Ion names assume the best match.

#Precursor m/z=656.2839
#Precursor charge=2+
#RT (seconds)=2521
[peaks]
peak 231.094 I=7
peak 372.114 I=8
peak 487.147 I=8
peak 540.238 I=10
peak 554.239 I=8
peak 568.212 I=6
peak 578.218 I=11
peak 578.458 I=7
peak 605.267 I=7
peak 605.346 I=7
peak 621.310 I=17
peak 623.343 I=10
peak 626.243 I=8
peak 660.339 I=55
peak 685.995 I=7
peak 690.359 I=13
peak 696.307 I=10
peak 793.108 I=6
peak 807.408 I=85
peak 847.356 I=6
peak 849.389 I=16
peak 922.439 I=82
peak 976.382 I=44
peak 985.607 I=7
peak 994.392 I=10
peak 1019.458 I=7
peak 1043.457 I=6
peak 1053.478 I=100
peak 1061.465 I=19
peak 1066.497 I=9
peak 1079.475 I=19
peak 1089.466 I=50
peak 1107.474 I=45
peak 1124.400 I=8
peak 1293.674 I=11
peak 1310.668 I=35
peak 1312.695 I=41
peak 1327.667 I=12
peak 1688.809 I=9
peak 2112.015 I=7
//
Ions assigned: y8 = 1053.48, y6 = 807.41, y7 = 922.44, y5 = 660.34, b9-H2O = 1089.47, b9 = 1107.47, b8-H2O = 976.38, a9 = 1079.48, b8 = 994.39, b4-H2O = 487.15, b9²⁺ = 554.24, a2 = 231.09
Match: EEMDFERGIW
Assignment confidence: 99%
PTMs: none
Molecular formula: C58H82N14O19S
Theoretical neutral mass: 1310.5601 Da
Explained intensity: 62%
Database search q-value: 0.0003
Protein: Ankyrin repeat domain-containing protein 39 (ANKRD39, Q53RE8)
Location: 27-36
Residues the ladder does not order: E6-G8

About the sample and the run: The sample was prepared from Homo sapiens. Sample conditions: material: pleural effusion cells; clinical group: epithelioid malignant pleural mesothelioma; extract: HLA class I peptides (W6/32 immunoprecipitation). The peptides were not produced by a protease digestion step. Acquisition was done on Bruker Daltonics timsTOF series.